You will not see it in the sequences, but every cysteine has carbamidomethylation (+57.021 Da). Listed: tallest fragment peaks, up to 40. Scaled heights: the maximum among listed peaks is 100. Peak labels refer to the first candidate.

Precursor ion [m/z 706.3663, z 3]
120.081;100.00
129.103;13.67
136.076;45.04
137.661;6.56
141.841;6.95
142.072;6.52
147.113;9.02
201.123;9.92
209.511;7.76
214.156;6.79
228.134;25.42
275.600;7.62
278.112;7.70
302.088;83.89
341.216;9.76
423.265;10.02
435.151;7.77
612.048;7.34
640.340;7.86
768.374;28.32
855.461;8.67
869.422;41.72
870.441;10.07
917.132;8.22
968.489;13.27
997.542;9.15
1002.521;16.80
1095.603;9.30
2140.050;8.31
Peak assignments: 147.113 = y1; 768.374 = y6; 869.422 = y7; 968.489 = y8; 855.461 = b8; 1002.521 = b9; 129.103 = y1-H2O; 201.123 = VT internal; 228.134 = VQ internal; 341.216 = VQL internal; 435.151 = GDDF internal; 120.081 = imm F; 136.076 = imm Y
Plausible peptides:
* KVQLVGDDFFVTN[Deamidated]TEYLK (confidence 85%)
* anything else (confidence 15%)
Modifications: deamidation on N13 | Chemical formula: C98H149N21O31 | Calculated monoisotopic mass: 2116.0728 Da | Mass error: +2.0 ppm | Matched intensity: 62% | Bond coverage: 6 of 17 | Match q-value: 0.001 | From protein: Enolase (eno, A0A3S6QN75) | Position in protein: 309-326 | Species: Liquorilactobacillus hordei | Measured neutral mass: 2116.077 Da | Order not shown by the fragments: K1-D8, N13-L17

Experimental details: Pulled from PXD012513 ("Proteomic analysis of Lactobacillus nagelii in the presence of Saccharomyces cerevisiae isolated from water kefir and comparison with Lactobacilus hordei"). Experimental condition: organism: Liquorilactobacillus hordei; strain: TMW 1.1822; material: whole culture cells; treatment: none (single culture); time: 10 hour; medium: water kefir medium. Digestion was done with trypsin. Acquired on Q Exactive HF with HCD.